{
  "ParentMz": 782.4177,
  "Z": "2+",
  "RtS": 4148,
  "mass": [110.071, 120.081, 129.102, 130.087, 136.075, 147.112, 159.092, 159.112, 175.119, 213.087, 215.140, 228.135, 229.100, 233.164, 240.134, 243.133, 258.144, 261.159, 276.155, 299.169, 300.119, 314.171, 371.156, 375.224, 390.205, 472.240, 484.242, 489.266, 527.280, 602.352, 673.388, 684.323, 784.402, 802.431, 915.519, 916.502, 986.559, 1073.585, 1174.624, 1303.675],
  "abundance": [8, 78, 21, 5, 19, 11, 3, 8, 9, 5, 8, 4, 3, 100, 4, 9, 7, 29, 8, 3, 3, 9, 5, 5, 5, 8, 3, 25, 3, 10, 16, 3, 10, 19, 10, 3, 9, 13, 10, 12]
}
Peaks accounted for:
| m/z | ion |
|---|---|
| 147.112 | y1 |
| 276.155 | y2 |
| 375.224 | y3 |
| 489.266 | y4 |
| 602.352 | y5 |
| 673.388 | y6 |
| 802.431 | y7 |
| 915.519 | y8 |
| 986.559 | y9 |
| 1073.585 | y10 |
| 1174.624 | y11 |
| 1303.675 | y12 |
| 261.159 | b2 |
| 390.205 | b3 |
| 129.102 | y1-H2O |
| 130.087 | y1-NH3 |
| 258.144 | y2-H2O |
| 472.240 | y4-NH3 |
| 233.164 | a2 |
| 215.140 | int IE-CO |
| 228.135 | int LN |
| 243.133 | int IE |
| 299.169 | int ALN |
| 314.171 | int ALE |
| 120.081 | imm(F) |
Candidate peptides: {"FIETSALEALNVEK": "99%"}
Modified residues: none
Molecular formula: C70H114N16O24
Theoretical neutral mass: 1562.8192 Da
Error: +1.1 ppm
Bond coverage: 12 of 13
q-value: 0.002
Observed mass: 1562.821 Da
Termini: one end was not made by the enzyme
Residues the ladder does not order: F1-I2

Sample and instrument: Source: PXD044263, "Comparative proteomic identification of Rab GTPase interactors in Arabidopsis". Taxon: Arabidopsis thaliana. Conditions of this sample: strain: Col-0; material: roots; treatment: naphthyl acetic acid; dose: 5 µM; time: 3 days after treatment (17 days growth); medium: 0.3x Murashige and Skoog, 1% sucrose, liquid; extract: anti-GFP co-immunoprecipitation of crosslinked microsomes. Enzyme: trypsin. The experiment used Q Exactive as its mass spectrometer.